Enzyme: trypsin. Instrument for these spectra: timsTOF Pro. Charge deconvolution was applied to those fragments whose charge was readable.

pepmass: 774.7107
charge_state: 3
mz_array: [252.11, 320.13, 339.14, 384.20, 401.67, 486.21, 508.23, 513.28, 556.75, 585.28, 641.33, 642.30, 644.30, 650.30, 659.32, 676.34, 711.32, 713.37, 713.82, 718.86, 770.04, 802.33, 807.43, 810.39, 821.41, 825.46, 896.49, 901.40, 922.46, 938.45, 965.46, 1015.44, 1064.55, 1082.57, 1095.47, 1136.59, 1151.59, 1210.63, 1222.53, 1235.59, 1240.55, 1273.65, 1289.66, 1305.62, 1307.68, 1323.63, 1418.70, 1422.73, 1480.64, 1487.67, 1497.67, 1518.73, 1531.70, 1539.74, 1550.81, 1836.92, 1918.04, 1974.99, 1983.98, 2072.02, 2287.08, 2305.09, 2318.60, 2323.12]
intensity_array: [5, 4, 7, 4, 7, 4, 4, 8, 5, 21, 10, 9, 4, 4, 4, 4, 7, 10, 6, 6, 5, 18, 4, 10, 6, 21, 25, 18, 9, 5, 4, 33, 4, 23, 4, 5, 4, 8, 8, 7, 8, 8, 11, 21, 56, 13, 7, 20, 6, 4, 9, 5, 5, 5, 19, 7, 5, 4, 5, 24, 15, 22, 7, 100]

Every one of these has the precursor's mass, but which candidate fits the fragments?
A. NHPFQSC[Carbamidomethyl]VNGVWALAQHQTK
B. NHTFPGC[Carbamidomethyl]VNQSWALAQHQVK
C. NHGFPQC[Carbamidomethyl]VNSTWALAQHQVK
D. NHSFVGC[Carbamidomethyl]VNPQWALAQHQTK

D, that is, NHSFVGC[Carbamidomethyl]VNPQWALAQHQTK. The matched b and y ions number 10 for A, 1 for B, 2 for C and 23 for D.

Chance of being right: 0.99
Fragment assignments:
- b(2), 252.11
- b(3), 339.14
- b(7)++, 401.67
- b(4), 486.21
- b(9)++, 508.23
- y(4), 513.28
- b(10)++, 556.75
- b(5), 585.28
- y(5), 641.33
- b(6), 642.30
- b(12)++, 713.82
- b(7), 802.33
- y(7), 825.46
- y(8), 896.49
- b(8), 901.40
- b(9), 1015.44
- y(9)-H2O, 1064.55
- y(9), 1082.57
- b(10)-NH3, 1095.47
- y(10), 1210.63
- b(11)-H2O, 1222.53
- b(11), 1240.55
- y(11)-H2O, 1289.66
- y(11), 1307.68
- b(13)-NH3, 1480.64
- b(13), 1497.67
- y(16), 1836.92
- y(17), 1983.98